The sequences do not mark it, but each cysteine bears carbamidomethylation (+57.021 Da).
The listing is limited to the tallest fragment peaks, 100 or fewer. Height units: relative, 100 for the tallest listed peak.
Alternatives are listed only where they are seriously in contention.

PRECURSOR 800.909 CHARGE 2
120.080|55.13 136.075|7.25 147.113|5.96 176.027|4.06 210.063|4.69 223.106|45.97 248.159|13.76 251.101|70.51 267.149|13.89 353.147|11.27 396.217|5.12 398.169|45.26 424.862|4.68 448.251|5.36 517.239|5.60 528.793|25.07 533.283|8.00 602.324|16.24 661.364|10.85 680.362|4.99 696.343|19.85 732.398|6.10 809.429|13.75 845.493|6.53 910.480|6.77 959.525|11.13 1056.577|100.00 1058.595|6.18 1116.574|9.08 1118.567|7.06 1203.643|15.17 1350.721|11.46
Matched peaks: 147.113 -> y1; 248.159 -> y2; 661.364 -> y5; 732.398 -> y6; 959.525 -> y8; 1056.577 -> y9; 528.793 -> y9^2; 1203.643 -> y10; 602.324 -> y10^2; 1350.721 -> y11; 251.101 -> b2; 398.169 -> b3; 223.106 -> a2; 533.283 -> int. PNLAH; 696.343 -> int. PNLAHY; 120.080 -> imm F; 136.075 -> imm Y
ID: SYFFPNLAHYITK (confident, 99%)
PTMs: none
Explained intensity: 81%
Cleavages seen: 8 of 12
Order taken from the database: S1-Y2, N6-L7, H9-I11

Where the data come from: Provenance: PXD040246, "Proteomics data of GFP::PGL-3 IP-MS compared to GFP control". In terms of species, the sample is from Caenorhabditis elegans. Experimental condition: material: embryos; treatment: heat stress (26 °C); extract: GFP-Trap immunoprecipitation. Digestion enzyme: trypsin. Recorded with HCD fragmentation (instrument: Orbitrap Exploris 480).